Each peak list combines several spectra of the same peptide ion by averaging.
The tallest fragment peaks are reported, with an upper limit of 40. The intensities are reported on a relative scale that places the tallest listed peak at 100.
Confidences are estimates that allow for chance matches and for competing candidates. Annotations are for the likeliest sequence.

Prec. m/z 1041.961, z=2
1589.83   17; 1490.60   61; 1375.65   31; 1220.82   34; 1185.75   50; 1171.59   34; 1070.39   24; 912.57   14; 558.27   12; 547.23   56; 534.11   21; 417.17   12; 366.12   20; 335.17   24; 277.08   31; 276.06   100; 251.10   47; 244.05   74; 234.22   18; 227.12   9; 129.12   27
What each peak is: 234.22 -> y_2 +SK; 335.17 -> y_3 +T; 1070.39 -> y_10; 1171.59 -> y_11 +T; 1375.65 -> y_13 +FG; 1490.60 -> y_14 +D; 1589.83 -> y_15 +V; 251.10 -> b_2 +SY; 366.12 -> b_3 +D; 912.57 -> b_8; 129.12 -> y_1-H2O
Peptide call: SYDQVDFGTSEDGYALTSK
Estimated confidence: high, 99%
Modifications: none
Chemical formula: C90H131N21O36
Calculated mass: 2081.9066 Da
Bonds covered: 9 of 18
Order not fixed by the main ion series: S1-Y2, F7-G8, S10-L16, S18-K19

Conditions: Taxonomy: Zea mays. Ions fragmented via HCD. Fragments were measured at unit resolution, so match them within 0.5 m/z.